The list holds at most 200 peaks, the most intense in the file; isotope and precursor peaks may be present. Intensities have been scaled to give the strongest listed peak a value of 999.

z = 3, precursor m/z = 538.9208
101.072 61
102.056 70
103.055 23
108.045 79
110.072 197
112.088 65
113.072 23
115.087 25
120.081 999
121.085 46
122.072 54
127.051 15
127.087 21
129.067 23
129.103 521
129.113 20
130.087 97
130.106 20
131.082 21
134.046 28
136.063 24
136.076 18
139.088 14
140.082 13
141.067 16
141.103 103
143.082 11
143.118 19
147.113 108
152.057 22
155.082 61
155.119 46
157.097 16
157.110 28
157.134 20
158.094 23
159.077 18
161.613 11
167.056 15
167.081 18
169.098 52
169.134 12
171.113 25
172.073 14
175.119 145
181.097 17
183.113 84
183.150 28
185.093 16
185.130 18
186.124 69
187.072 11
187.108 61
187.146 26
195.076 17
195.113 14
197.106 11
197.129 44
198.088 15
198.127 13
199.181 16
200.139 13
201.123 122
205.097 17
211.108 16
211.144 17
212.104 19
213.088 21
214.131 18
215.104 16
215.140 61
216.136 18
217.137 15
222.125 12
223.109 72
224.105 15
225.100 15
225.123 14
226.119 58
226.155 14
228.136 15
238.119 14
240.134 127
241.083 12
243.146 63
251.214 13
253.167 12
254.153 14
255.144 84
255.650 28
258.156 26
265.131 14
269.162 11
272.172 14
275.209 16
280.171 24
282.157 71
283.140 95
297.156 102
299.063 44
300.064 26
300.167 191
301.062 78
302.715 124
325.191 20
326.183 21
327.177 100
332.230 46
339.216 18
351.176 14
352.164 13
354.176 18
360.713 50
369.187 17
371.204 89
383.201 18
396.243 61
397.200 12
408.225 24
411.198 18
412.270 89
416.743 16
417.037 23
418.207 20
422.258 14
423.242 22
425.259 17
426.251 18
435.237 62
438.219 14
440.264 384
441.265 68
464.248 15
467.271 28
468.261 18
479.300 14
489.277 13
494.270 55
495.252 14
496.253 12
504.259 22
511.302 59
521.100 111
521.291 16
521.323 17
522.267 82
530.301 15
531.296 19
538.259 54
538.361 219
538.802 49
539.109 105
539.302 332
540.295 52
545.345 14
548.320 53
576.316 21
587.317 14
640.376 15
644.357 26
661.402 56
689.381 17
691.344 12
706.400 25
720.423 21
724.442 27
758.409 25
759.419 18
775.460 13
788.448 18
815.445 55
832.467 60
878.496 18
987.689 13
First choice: RTS[+79.9663]LFGNLS[+79.9663]FGKK
Match probability: 90%
Could also be: RT[+79.9663]SLFGNLS[+79.9663]FGKK (prob. 10%)
Elemental formula: C66H109N19O24P2 | Backbone bonds with an ion: 6 of 12 | Precursor neutral mass: 1613.741 Da | Residues whose order the peaks leave open: R1-T2, L4-S9
Peak labels for the first candidate: [(147.11, "y1+"), (275.21, "y2+"), (332.23, "y3+"), (479.30, "y4+"), (258.16, "b2+"), (213.09, "b3++"), (129.10, "y1-H2O+"), (130.09, "y1-NH3+"), (548.32, "y5-H3PO4+"), (661.40, "y6-H3PO4+"), (775.46, "y7-H3PO4+"), (832.47, "y8-H3PO4+"), (416.74, "y8-H3PO4++"), (327.18, "b3-H3PO4+"), (440.26, "b4-H3PO4+"), (587.32, "b5-H3PO4+"), (644.36, "b6-H3PO4+"), (758.41, "b7-H3PO4+"), (129.11, "a1+"), (112.09, "immonium R-NH3"), (120.08, "immonium F"), (121.09, "immonium F iso1"), (130.11, "y1-H2O+ iso1"), (441.27, "b4-H3PO4+ iso1"), (759.42, "b7-H3PO4+ iso1")]

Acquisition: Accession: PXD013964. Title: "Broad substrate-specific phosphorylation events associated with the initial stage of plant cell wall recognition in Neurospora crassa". The material is from Neurospora crassa. Experimental condition: strain: FGSC 2489; genotype: wild type; medium: Vogel's salts, pre-grown on 2% sucrose; treatment: D-glucose; dose: 2 mM; time: 2 minute; extract: IMAC phosphopeptide enrichment. The experiment used Q Exactive as its mass spectrometer.